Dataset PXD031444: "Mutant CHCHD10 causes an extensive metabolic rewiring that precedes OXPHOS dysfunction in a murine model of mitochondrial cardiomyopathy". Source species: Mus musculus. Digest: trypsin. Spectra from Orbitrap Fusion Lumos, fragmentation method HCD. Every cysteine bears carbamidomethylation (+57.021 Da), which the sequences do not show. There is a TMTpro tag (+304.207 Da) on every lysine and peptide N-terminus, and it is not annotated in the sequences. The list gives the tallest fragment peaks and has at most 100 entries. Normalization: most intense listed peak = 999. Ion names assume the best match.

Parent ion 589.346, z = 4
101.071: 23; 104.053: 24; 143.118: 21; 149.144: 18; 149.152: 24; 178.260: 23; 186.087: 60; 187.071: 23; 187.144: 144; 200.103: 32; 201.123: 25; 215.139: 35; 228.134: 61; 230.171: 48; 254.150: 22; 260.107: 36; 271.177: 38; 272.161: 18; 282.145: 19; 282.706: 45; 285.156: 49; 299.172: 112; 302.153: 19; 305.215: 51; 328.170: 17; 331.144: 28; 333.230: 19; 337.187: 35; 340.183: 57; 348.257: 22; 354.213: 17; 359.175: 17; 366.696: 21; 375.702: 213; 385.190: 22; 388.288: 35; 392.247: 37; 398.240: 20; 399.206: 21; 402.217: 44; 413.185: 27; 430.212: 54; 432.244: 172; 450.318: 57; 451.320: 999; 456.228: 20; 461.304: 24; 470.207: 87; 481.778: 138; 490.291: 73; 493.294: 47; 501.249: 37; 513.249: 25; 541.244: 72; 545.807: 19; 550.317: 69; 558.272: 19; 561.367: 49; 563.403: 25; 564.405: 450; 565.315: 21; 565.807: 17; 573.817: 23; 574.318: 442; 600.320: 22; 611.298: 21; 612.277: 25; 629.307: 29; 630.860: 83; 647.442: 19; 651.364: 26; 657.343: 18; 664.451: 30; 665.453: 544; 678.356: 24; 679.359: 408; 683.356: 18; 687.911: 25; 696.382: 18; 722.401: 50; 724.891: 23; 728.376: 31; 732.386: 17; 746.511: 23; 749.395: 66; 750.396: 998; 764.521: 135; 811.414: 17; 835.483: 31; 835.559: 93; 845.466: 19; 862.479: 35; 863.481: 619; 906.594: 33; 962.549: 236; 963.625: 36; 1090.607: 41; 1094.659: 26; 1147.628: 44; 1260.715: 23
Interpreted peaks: 101.071 -> imm(Q), 104.053 -> imm(M), 186.087 -> internal QG, 187.071 -> internal GE, 187.144 -> internal TL-CO, 200.103 -> internal GAA, 201.123 -> internal VT, 215.139 -> internal TL, 228.134 -> internal VQ, 254.150 -> internal AVT-H2O, 260.107 -> internal MGA, 272.161 -> internal AVT, 282.706 -> y2++, 285.156 -> internal VQG, 299.172 -> internal QGL, 302.153 -> internal GLM, 305.215 -> intact tag, 331.144 -> internal MGAA, 333.230 -> y3++, 359.175 -> internal GLMG, 392.247 -> b1, 398.240 -> internal LVQG, 430.212 -> internal QGLM, 451.320 -> y1, 493.294 -> b2, 550.317 -> b3, 564.405 -> y2, 647.442 -> y3-H2O, 651.364 -> a4, 665.453 -> y3, 679.359 -> b4, 687.911 -> y11-H2O++, 722.401 -> a5, 732.386 -> b5-H2O, 746.511 -> y4-H2O, 750.396 -> b5, 764.521 -> y4, 835.483 -> a6, 835.559 -> y5, 845.466 -> b6-H2O, 863.481 -> b6, 906.594 -> y6, 962.549 -> b7, 963.625 -> y7, 1090.607 -> b8, 1094.659 -> y8, 1147.628 -> b9, 1260.715 -> b10
First choice: STGEALVQGLMGAAVTLK
P(correct): 99%
Calculated mass: 2353.3536 Da
Explained intensity: 70%
Backbone bonds with an ion: 17 of 17
From protein: Ubiquinone biosynthesis protein COQ9, mitochondrial (Coq9, Q8K1Z0)
Species: Mus musculus
Order taken from the database: none